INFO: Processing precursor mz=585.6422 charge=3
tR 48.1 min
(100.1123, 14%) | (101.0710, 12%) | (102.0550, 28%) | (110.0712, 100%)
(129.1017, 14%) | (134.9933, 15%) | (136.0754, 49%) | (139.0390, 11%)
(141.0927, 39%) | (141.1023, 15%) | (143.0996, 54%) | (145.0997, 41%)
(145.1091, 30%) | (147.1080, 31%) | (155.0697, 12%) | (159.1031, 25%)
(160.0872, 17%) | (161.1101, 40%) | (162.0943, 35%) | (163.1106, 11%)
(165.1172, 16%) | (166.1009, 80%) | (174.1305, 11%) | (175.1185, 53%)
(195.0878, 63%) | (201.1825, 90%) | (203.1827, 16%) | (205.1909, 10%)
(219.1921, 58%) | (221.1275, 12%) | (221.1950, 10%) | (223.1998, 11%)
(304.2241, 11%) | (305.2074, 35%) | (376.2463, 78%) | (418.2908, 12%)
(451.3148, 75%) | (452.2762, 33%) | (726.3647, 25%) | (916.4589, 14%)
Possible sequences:
1. (+304.21)-FTTFDLGGHTQAR | fairly confident
Mods: an iTRAQ 8-plex tag on the N-terminus | Formula: C71[13C]7H119N22[15N]O23 | Calculated mass: 1753.9054 Da | Explained intensity: 18% | Bond coverage: 4 of 12 | Source protein: small monomeric GTPase (Sar1, Q9VD29) | Residues: 66-78 | Residues the ladder does not order: T2-D5, G7-A12
Peak labels: 175.1185 -> y1, 726.3647 -> y7, 452.2762 -> b1, 916.4589 -> b5, 101.0710 -> Imm-Q, 110.0712 -> Imm-H

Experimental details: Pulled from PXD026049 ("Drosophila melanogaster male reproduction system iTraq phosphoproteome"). The sample originates from Drosophila melanogaster. Sample details: material: male reproductive system (testis, accessory gland, ejaculatory duct, ejaculatory bulb); extract: TiO2 phosphopeptide enrichment; mixed conditions: Wolbachia wMel-infected and uninfected males, 3 replicates each. Proteins were digested with trypsin. Acquired on Q Exactive HF with HCD.